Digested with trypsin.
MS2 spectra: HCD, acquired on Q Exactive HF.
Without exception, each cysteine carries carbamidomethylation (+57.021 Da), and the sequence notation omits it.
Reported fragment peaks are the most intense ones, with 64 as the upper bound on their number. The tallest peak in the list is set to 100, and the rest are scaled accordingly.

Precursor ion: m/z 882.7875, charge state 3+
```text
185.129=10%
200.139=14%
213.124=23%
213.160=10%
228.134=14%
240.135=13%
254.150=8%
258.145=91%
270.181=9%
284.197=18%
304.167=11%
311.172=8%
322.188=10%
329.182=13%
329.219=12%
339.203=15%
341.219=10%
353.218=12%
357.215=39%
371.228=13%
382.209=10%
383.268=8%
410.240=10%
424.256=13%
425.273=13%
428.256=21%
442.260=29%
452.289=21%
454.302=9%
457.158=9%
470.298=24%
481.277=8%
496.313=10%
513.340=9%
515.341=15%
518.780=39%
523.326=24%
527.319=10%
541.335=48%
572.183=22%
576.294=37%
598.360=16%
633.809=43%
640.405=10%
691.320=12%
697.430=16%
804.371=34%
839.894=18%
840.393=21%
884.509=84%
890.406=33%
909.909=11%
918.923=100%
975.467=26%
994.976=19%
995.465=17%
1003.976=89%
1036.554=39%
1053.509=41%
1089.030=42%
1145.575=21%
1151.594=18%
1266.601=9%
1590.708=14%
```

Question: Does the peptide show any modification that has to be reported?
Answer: No modification to report.

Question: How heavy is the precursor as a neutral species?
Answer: The expression (m/z − 1.00728) × 3 evaluates to 2645.341 Da.

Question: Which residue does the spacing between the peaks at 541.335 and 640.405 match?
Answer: They sit 99.070 apart, and that matches valine (V) (residue mass 99.068).

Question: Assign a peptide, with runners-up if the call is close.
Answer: SAVVLAVGLGTAPEDDDAYGTEALRR, 0.99

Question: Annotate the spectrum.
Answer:
int(LA) 185.129
int(VL) 213.160
int(AVG) 228.134
b3-H2O 240.135
b3 258.145
int(AVV) 270.181
int(VLA) 284.197
int(GLGT) 329.182
a4 329.219
b4-H2O 339.203
int(LAVG) 341.219
b4 357.215
int(AVVL) 383.268
b5-H2O 452.289
int(PEDD) 457.158
b5 470.298
a6 513.340
y4 515.341
y9^2+ 518.780
b6-H2O 523.326
b6 541.335
int(PEDDD) 572.183
y10^2+ 576.294
y11^2+ 633.809
b7 640.405
y12^2+ 691.320
b8 697.430
y14^2+ 804.371
y15^2+ 839.894
y15^2+ M+1 840.393
y16^2+ 890.406
y17-H2O^2+ 909.909
y17^2+ 918.923
y18^2+ 975.467
y19-H2O^2+ 994.976
y19-NH3^2+ 995.465
y19^2+ 1003.976
y9 1036.554
y20^2+ 1053.509
y21^2+ 1089.030
y22^2+ 1145.575
y10 1151.594
y11 1266.601
y14-NH3 1590.708

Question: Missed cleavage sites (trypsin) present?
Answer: 1 missed, following R25.

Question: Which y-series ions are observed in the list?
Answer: y4, y9, y10, y11, y12, y14, y15, y16, y17, y18, y19, y20, y21 and y22.